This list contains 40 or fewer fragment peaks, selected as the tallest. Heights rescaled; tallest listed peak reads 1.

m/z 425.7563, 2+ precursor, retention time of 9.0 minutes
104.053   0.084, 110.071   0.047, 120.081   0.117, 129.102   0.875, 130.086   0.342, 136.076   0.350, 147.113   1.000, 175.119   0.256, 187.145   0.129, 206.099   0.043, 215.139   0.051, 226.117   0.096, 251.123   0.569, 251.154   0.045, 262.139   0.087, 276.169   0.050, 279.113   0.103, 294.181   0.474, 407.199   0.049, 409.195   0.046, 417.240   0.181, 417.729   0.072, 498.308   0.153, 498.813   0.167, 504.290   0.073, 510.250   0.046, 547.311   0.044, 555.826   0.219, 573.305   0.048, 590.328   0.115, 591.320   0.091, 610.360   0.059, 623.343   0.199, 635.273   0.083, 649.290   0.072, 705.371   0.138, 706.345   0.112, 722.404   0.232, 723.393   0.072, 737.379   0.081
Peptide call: KVIEAYK (prob. 95%)
Mods: none
Elemental formula: C40H67N9O11
Bond coverage: 4 of 6
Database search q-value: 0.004
Protein match: PhoH-like protein (Celly_3197, F0REJ9)
Residues: 305-311
Species: Cellulophaga lytica
Order not shown by the fragments: E4-Y6
Annotation:
104.053   0.084 <none>, 110.071   0.047 <none>, 120.081   0.117 <none>, 129.102   0.875 <y1-H2O>, 130.086   0.342 <y1-NH3>, 136.076   0.350 <immonium Y>, 147.113   1.000 <y1>, 175.119   0.256 <none>, 187.145   0.129 <none>, 206.099   0.043 <none>, 215.139   0.051 <none>, 226.117   0.096 <none>, 251.123   0.569 <none>, 251.154   0.045 <none>, 262.139   0.087 <none>, 276.169   0.050 <none>, 279.113   0.103 <none>, 294.181   0.474 <none>, 407.199   0.049 <none>, 409.195   0.046 <none>, 417.240   0.181 <parent-NH3++>, 417.729   0.072 <none>, 498.308   0.153 <none>, 498.813   0.167 <none>, 504.290   0.073 <none>, 510.250   0.046 <y4>, 547.311   0.044 <none>, 555.826   0.219 <none>, 573.305   0.048 <none>, 590.328   0.115 <none>, 591.320   0.091 <none>, 610.360   0.059 <none>, 623.343   0.199 <y5>, 635.273   0.083 <none>, 649.290   0.072 <none>, 705.371   0.138 <y6-NH3>, 706.345   0.112 <none>, 722.404   0.232 <y6>, 723.393   0.072 <none>, 737.379   0.081 <none>

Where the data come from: Species listed for the study: Cellulophaga lytica and Pseudosulfitobacter pseudonitzschiae. Conditions of this sample: material: cells from agar colonies; medium: RMAR agar (1.2% agar). The proteins underwent trypsin digestion. Instrument and fragmentation method: Orbitrap Exploris 480, HCD.